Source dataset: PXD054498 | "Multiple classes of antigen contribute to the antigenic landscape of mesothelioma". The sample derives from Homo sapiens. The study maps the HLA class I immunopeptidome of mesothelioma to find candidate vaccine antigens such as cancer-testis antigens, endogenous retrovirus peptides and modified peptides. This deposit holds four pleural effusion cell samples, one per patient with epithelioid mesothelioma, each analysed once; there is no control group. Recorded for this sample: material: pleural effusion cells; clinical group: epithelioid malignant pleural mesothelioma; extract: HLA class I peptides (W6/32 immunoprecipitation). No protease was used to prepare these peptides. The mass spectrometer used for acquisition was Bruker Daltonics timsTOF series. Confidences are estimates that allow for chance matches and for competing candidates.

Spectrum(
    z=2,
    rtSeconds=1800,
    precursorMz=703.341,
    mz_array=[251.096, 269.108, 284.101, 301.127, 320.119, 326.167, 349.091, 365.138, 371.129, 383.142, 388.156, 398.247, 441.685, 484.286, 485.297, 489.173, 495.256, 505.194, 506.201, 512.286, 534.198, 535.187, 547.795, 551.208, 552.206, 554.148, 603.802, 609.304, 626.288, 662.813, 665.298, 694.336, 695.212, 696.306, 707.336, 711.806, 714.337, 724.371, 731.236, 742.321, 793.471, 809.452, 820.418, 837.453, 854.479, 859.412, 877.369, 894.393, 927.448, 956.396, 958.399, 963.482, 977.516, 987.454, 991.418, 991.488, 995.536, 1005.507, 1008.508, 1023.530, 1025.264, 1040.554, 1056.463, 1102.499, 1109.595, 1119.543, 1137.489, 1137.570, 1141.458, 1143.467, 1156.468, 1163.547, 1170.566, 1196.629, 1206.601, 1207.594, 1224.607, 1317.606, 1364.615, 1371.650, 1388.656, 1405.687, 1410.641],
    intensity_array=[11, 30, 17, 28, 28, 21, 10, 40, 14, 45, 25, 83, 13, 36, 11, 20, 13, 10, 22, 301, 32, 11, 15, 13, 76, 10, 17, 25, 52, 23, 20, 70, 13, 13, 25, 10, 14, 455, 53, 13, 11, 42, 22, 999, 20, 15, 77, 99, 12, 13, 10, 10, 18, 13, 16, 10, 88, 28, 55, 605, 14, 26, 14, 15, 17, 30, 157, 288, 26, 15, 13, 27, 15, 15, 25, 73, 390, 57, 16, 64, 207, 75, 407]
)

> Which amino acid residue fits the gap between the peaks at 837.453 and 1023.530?
Between the peaks lies a gap of 186.077, matching tryptophan (W), for which the residue mass is 186.079.

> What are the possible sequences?
  RIQNPDLWNSY (0.99)

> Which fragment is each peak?
251.096,y2-H2O+
269.108,y2+
301.127,internal-WN
326.167,internal-PDL
365.138,y3-H2O+
388.156,internal-WNS
398.247,b3+
495.256,b4-NH3+
512.286,b4+
552.206,y4-NH3+
603.802,b10-H2O++
626.288,internal-PDLWN
665.298,y5-NH3+
694.336,parent-H2O++
707.336,b6-NH3+
724.371,b6+
809.452,a7+
820.418,b7-NH3+
837.453,b7+
877.369,y7-NH3+
894.393,y7+
991.418,y8-NH3+
995.536,a8+
1005.507,b8-H2O+
1023.530,b8+
1119.543,b9-H2O+
1137.570,b9+
1206.601,b10-H2O+
1207.594,b10-NH3+
1224.607,b10+
1405.687,parent+